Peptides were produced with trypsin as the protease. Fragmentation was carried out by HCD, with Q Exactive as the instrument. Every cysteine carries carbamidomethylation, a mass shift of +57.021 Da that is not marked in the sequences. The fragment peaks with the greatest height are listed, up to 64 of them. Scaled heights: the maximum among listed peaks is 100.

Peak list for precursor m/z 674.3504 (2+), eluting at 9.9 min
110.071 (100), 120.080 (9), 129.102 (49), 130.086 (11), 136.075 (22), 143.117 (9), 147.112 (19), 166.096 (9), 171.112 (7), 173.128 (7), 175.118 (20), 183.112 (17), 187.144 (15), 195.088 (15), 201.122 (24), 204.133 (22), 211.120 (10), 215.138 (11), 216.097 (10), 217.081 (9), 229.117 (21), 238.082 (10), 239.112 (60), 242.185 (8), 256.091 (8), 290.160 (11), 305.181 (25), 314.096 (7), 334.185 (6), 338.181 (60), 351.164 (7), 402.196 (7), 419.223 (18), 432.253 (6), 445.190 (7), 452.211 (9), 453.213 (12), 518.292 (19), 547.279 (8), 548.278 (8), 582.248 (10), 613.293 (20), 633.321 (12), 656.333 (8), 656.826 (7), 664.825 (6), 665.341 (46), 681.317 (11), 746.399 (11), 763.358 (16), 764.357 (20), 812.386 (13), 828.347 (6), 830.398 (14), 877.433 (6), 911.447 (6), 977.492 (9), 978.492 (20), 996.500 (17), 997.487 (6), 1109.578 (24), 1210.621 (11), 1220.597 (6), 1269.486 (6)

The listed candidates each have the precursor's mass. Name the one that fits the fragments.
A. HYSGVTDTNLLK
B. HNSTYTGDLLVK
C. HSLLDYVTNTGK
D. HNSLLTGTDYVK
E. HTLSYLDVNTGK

Selected: E, HTLSYLDVNTGK. b and y ions matched to peaks: 3 for A, 2 for B, 6 for C, 2 for D and 12 for E.

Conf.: firm
Annotated peaks: y1 at 147.112; y2 at 204.133; y3 at 305.181; y4 at 419.223; y5 at 518.292; y6 at 633.321; y7 at 746.399; y9 at 996.500; y10 at 1109.578; y11 at 1210.621; b2 at 239.112; b7 at 830.398; y1-H2O at 129.102; y1-NH3 at 130.086; y4-NH3 at 402.196; y9-H2O at 978.492; b3-H2O at 334.185; b7-H2O at 812.386; b8-H2O at 911.447; a2 at 211.120; precursor-H2O++ at 665.341; int. LS-CO at 173.128; int. LS-H2O at 183.112; int. TL-CO at 187.144; int. LS at 201.122; int. TL at 215.138; int. NT at 216.097; imm(H) at 110.071; imm(Y) at 136.075
Probably mixed in: LDSELKNM(+15.99)QDM(+15.99)VEDYR [z=3] - y1 at 175.118; b2 at 229.117; y2 at 338.181; b4 at 445.190; y4 at 582.248; y5 at 681.317; y6 at 828.347